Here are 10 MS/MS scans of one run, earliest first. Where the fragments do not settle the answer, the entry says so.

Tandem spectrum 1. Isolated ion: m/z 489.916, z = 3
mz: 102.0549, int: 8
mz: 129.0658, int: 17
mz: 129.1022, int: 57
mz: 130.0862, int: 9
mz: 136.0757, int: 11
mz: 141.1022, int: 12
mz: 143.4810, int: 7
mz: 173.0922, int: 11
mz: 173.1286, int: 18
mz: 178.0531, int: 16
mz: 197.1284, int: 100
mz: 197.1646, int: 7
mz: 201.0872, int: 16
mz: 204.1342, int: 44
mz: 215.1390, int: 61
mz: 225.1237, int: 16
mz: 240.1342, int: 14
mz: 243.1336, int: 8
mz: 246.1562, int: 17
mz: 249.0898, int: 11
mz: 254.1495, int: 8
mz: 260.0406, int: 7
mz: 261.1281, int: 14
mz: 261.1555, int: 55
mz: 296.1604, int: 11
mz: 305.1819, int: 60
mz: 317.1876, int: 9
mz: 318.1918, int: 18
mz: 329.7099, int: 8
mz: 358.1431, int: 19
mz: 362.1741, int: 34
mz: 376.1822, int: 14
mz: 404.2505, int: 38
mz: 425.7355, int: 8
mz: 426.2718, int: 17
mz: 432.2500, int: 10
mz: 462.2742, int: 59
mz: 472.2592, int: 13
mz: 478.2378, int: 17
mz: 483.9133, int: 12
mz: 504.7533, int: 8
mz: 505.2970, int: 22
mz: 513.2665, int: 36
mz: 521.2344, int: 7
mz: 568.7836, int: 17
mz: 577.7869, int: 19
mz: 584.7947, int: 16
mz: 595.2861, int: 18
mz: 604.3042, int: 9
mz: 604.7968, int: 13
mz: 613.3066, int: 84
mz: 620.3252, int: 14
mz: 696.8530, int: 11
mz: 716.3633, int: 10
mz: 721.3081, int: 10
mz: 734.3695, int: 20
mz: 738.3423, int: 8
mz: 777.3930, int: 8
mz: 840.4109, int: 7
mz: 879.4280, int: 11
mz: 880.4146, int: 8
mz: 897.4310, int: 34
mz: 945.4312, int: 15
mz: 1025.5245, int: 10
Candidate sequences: no confident match

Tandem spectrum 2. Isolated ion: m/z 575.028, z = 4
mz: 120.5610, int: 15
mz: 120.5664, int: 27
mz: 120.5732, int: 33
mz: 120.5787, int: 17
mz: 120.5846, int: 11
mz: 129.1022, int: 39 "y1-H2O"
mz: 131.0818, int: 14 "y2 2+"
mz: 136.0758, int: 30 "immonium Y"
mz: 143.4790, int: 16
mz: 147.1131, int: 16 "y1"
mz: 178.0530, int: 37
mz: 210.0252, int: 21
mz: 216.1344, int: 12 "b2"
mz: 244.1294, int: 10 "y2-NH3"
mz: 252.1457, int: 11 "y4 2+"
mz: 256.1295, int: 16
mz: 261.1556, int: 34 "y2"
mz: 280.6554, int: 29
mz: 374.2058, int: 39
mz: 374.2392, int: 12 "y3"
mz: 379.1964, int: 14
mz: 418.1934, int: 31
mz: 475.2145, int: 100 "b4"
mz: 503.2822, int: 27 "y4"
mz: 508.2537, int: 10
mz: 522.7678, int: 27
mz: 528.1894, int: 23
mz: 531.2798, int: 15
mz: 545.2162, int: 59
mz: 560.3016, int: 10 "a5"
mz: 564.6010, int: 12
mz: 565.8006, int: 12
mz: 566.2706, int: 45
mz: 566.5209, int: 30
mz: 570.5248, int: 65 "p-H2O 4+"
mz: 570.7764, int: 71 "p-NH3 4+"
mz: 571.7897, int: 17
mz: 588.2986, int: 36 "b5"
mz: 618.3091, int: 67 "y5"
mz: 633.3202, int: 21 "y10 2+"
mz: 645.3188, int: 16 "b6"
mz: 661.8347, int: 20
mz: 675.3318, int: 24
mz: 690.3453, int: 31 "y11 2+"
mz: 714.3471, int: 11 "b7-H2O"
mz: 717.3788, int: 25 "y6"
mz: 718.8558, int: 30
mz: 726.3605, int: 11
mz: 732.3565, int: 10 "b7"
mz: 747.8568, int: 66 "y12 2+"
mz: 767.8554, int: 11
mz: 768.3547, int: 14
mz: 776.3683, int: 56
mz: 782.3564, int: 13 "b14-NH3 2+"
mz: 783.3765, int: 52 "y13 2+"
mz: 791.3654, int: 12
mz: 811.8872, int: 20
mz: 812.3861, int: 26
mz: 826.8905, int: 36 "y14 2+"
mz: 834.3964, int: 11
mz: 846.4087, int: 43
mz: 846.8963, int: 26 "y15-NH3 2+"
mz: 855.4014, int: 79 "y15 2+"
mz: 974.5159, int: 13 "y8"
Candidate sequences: {"SKSD[Carbamidomethyl]IGSADNYQKEVDEINK": "tentative, 45%", "SK[Carbamidomethyl]SDIGSADNYQKEVDEINK": "speculative, 20%"}

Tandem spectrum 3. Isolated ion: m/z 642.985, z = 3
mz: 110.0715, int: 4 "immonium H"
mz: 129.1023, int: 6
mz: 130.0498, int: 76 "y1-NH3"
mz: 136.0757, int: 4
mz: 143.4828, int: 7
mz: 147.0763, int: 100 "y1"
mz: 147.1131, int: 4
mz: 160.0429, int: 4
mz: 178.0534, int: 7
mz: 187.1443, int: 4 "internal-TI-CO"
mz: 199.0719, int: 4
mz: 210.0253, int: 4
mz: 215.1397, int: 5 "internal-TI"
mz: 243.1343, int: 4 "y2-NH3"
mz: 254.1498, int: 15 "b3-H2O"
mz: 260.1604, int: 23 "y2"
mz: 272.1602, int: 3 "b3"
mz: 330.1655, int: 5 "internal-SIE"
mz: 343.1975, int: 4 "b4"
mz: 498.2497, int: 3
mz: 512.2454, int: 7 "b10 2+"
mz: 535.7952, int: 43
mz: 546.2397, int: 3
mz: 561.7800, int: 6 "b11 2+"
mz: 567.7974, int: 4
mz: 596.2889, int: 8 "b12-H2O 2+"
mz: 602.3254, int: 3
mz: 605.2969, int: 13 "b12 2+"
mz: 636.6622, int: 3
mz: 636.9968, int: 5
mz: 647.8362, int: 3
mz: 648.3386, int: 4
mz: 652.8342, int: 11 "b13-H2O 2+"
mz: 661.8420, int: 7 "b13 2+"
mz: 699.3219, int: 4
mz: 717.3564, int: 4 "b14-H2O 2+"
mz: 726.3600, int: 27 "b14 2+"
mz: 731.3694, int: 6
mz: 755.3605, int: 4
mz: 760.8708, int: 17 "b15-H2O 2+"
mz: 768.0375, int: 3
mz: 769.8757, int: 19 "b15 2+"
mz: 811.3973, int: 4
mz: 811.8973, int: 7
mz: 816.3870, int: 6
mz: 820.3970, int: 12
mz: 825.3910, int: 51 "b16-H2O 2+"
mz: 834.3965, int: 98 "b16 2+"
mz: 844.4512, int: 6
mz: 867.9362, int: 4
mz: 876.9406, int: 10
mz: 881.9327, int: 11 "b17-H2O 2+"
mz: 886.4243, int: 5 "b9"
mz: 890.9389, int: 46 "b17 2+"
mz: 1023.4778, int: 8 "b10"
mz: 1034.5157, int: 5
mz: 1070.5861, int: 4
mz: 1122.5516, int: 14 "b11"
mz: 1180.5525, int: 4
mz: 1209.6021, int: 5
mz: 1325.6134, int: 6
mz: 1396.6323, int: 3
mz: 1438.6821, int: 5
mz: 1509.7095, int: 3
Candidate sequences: {"GTIANDKGEHVSIESEIQ": "firm, 99%"}
Calculated monoisotopic mass: 1925.9330 Da
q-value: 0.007
Protein: Mitotic chromosome and X-chromosome-associated protein mix-1 (mix-1, Q09591)

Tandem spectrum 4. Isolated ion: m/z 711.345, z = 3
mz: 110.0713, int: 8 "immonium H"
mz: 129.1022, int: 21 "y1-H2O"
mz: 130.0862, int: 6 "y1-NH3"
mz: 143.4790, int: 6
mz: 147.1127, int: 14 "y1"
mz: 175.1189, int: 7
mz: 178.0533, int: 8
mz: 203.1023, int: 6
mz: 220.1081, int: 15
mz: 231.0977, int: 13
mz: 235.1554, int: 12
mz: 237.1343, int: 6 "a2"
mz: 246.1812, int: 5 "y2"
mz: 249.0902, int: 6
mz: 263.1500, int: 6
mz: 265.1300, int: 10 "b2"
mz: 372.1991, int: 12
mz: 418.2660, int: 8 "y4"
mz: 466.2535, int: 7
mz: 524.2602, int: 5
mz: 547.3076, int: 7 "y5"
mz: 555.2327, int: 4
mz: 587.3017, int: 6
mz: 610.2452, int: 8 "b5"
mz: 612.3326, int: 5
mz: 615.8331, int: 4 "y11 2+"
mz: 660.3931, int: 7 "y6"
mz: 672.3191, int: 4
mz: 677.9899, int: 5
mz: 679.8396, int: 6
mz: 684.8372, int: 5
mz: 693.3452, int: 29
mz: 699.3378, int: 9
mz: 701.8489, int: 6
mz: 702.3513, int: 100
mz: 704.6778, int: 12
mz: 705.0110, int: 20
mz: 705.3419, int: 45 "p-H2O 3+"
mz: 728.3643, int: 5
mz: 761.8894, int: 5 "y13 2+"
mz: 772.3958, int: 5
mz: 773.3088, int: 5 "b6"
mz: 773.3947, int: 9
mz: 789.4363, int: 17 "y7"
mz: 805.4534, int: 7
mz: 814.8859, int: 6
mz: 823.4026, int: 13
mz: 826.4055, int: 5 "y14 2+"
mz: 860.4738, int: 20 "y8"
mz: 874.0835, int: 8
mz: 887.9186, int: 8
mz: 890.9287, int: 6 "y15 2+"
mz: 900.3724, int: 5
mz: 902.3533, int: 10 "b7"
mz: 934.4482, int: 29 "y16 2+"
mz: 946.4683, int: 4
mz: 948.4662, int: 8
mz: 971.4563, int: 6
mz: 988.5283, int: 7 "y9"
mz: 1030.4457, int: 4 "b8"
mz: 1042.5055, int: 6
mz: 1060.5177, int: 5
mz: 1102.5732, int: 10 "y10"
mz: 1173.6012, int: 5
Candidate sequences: {"[Formyl]-VHSEEYEKNQAEIEATVK": "tentative, 60%", "VHS[Formyl]EEYEKNQAEIEATVK": "speculative, 30%"}
Protein: Mitotic chromosome and X-chromosome-associated protein mix-1 (mix-1, Q09591)

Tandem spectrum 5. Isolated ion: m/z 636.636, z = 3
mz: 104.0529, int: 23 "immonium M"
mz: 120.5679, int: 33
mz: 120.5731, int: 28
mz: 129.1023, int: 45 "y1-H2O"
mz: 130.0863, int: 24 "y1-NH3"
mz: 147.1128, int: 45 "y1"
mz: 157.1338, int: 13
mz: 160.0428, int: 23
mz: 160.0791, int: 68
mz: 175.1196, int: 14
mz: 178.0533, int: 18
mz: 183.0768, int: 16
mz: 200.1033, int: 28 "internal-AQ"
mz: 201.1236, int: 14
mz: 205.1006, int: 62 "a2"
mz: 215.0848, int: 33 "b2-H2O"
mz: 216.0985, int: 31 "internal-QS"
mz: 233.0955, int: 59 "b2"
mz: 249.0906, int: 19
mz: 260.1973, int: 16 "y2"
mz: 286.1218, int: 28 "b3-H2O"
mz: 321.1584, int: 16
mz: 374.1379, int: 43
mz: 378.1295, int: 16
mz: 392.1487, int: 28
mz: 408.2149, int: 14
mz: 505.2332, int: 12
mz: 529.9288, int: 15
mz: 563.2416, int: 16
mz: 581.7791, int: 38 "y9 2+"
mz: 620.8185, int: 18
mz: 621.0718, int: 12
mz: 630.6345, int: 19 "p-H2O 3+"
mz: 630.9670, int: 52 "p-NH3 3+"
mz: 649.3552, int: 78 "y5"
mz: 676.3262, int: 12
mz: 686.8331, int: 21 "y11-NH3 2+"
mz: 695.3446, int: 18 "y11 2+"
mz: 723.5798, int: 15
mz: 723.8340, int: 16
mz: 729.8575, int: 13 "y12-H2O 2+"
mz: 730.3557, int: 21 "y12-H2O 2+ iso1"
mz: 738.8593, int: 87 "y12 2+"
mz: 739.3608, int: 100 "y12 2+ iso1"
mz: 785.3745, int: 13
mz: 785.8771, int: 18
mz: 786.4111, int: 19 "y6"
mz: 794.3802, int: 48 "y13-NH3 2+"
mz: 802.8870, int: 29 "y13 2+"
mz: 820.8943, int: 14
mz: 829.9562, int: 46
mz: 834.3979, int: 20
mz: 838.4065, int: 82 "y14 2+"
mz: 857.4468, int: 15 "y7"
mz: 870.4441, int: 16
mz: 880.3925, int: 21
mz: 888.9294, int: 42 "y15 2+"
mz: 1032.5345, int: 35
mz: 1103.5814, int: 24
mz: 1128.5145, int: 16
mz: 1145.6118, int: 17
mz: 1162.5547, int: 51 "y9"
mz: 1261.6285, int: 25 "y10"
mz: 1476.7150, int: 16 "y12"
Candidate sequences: {"MTAQSQVSW[Dioxidation]AHPEYIK": "good, 90%"}
Calculated monoisotopic mass: 1906.8883 Da
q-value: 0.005
Protein: Zinc finger protein sdc-3 (sdc-3, P34706)

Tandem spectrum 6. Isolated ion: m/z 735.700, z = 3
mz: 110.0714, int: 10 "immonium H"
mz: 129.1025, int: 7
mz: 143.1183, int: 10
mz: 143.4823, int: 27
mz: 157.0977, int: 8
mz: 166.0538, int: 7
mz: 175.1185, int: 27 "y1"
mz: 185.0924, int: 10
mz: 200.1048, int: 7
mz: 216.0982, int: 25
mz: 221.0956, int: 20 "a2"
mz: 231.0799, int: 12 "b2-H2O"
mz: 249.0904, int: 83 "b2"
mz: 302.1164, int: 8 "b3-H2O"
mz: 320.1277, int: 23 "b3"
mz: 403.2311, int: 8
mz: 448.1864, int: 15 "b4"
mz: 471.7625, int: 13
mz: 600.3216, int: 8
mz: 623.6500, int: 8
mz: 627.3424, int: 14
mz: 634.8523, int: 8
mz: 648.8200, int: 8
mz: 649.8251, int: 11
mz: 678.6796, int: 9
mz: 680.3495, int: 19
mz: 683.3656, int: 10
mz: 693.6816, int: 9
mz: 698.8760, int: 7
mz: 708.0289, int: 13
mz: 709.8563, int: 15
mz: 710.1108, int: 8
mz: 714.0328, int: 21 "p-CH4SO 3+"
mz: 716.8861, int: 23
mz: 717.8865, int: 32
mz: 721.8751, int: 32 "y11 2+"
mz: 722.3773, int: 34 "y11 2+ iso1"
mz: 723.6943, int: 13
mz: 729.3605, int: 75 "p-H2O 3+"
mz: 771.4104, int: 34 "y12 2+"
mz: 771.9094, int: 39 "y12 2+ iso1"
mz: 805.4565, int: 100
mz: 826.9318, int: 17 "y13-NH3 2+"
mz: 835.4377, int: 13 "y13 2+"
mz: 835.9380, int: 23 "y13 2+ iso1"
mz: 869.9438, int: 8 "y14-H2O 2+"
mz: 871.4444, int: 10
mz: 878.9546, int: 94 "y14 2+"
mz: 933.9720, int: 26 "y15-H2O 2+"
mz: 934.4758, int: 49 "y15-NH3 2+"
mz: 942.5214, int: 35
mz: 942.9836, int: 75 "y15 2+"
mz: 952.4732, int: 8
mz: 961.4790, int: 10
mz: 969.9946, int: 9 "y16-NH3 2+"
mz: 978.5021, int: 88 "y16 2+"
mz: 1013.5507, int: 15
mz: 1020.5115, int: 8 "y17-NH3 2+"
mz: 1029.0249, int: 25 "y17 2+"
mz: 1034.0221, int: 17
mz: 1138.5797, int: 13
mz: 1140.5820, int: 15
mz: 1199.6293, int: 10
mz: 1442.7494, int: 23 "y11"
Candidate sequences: {"M[Oxidation]TAQSQVSWAHPEYIKRR selected as M+1": "good, 90%"}
Calculated monoisotopic mass: 2203.0957 Da
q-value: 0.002
Protein: Zinc finger protein sdc-3 (sdc-3, P34706)

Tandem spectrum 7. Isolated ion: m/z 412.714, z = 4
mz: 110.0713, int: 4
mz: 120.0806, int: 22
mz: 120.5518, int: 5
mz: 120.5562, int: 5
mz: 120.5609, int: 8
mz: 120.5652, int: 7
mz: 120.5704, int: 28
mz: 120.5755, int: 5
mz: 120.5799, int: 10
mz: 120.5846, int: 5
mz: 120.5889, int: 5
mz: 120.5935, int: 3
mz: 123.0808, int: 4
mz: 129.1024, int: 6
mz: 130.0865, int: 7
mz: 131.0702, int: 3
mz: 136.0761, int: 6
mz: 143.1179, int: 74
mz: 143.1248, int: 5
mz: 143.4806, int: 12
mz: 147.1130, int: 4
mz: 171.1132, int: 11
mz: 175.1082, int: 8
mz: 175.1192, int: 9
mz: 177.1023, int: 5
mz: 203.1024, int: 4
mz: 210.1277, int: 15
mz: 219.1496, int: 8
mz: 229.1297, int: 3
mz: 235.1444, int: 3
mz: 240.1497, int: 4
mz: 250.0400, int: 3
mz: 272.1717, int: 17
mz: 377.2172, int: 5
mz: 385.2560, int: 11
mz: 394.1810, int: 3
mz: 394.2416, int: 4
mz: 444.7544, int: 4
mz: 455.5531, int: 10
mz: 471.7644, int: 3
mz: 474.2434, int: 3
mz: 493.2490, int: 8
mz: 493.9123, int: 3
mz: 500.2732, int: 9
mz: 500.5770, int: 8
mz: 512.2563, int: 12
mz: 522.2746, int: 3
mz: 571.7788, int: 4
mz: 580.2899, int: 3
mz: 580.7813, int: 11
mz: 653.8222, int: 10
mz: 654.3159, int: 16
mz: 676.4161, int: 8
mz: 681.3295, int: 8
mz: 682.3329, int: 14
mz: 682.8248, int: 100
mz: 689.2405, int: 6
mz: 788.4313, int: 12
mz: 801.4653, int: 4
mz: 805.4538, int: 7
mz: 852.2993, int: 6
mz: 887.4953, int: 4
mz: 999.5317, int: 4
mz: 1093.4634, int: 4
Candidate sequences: no reliable match

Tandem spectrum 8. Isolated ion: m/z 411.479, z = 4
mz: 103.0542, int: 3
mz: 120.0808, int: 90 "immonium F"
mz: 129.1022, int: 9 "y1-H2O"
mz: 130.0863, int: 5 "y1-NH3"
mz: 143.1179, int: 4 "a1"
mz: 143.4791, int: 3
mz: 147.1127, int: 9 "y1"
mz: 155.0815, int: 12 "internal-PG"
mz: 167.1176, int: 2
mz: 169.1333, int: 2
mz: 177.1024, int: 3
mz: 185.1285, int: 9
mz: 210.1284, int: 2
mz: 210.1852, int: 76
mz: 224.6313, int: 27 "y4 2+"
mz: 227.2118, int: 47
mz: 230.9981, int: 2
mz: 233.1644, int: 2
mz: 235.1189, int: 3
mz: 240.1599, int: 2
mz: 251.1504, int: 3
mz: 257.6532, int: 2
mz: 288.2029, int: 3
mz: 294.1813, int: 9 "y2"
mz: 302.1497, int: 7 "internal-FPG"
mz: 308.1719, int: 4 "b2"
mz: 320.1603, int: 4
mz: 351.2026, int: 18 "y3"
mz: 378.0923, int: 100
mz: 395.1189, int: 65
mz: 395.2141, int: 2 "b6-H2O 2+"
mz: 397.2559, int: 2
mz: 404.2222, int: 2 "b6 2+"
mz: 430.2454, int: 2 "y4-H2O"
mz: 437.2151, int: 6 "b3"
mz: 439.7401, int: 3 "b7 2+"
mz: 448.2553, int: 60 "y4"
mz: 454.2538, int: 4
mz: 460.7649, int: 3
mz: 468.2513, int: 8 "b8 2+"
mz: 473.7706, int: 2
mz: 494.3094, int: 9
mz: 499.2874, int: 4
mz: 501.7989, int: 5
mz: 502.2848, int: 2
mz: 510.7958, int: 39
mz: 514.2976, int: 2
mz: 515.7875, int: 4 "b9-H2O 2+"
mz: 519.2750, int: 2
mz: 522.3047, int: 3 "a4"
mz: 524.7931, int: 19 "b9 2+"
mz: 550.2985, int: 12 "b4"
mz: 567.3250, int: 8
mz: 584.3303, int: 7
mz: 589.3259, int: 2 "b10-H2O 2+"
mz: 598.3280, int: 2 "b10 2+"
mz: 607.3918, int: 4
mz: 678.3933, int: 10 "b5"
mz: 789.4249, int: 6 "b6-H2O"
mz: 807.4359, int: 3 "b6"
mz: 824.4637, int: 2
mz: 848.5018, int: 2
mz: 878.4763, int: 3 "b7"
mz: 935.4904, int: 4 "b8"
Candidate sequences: {"[Carbamidomethyl]-LHELKEAGLFPGFK": "fair, 65%", "LH[Carbamidomethyl]ELKEAGLFPGFK": "speculative, 5%"}

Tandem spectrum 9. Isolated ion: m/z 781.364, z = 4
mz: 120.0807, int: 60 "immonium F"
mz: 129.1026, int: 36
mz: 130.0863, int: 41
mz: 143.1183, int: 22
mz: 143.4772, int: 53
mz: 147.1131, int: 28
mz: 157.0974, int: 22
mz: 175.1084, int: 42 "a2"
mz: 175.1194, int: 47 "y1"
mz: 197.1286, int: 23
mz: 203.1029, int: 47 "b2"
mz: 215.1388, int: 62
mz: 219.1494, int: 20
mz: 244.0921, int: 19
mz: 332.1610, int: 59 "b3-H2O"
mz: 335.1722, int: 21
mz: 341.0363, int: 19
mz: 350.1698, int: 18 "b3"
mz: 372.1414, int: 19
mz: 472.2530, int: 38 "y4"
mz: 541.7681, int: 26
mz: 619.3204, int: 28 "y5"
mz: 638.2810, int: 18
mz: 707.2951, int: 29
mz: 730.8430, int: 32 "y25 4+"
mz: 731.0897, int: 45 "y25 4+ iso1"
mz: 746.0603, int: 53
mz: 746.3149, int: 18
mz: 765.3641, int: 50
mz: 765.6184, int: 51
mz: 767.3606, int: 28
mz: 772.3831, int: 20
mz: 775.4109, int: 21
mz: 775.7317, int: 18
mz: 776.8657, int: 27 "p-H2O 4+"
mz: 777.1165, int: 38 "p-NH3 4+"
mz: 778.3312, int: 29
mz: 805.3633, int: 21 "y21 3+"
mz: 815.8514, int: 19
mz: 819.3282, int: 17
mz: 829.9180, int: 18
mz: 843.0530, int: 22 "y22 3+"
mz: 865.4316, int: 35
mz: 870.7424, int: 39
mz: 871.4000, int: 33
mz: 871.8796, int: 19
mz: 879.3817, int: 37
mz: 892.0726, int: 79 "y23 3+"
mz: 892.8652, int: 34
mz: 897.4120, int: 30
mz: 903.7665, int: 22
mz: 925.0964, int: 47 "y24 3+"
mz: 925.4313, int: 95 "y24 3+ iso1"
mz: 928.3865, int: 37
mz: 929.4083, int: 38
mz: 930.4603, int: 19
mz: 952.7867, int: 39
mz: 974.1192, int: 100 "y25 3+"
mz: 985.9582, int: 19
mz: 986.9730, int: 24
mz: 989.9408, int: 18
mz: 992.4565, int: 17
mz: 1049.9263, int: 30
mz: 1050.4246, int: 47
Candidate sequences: {"TTFVFLDHLKDTDTSGM[Dioxidation]DSTMKFPAER": "speculative, 20%", "TTFVFLDHLKDTDTSGMDSTM[Dioxidation]KFPAER": "speculative, 15%"}

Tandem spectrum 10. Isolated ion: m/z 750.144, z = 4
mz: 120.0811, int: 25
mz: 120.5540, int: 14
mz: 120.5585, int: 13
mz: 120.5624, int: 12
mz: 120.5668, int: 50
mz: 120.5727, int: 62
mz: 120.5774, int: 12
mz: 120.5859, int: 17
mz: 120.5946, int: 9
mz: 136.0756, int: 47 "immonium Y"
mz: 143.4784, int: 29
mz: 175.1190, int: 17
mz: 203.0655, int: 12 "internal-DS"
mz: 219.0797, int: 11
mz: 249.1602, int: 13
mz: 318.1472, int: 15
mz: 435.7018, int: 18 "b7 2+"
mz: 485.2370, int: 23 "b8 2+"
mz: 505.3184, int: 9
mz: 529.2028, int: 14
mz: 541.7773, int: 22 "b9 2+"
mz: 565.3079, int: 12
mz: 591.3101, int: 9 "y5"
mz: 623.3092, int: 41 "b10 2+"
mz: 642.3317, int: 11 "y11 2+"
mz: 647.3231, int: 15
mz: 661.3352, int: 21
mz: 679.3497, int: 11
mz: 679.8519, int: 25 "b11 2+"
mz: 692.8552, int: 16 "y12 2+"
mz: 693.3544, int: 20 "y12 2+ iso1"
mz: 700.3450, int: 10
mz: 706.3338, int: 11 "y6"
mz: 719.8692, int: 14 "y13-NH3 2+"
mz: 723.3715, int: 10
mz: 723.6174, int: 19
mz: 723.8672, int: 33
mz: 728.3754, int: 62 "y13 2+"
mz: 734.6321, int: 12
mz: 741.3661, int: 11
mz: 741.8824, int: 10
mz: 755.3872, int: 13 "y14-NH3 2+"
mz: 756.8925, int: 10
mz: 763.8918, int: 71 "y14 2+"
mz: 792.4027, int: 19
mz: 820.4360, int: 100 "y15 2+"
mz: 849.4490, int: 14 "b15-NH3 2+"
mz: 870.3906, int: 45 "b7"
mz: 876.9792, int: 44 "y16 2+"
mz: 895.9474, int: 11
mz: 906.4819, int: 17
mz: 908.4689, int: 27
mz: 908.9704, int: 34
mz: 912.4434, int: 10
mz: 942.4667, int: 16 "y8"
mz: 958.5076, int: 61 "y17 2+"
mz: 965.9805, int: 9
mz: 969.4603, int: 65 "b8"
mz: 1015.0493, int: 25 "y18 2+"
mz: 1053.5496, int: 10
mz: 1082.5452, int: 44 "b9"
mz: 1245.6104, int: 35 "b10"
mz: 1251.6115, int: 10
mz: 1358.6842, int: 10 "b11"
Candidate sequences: {"D[Carbamidomethyl]RPSVEEVIYLLAATELVHVDSDKNK": "speculative, 30%", "DRPSVEE[Carbamidomethyl]VIYLLAATELVHVDSDKNK": "speculative, 15%", "DRPSVE[Carbamidomethyl]EVIYLLAATELVHVDSDKNK": "speculative, 15%"}

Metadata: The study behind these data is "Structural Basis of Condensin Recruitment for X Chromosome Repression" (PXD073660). The analysed material came from Caenorhabditis elegans. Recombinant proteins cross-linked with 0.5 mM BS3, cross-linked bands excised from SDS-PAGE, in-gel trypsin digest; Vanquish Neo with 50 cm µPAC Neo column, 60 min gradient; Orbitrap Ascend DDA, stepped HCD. Experimental condition: treatment: BS3 cross-linking; dose: 0.5 mM BS3; extract: in-gel trypsin digest of cross-linked bands. Proteolysis: trypsin. The data come from Orbitrap Ascend.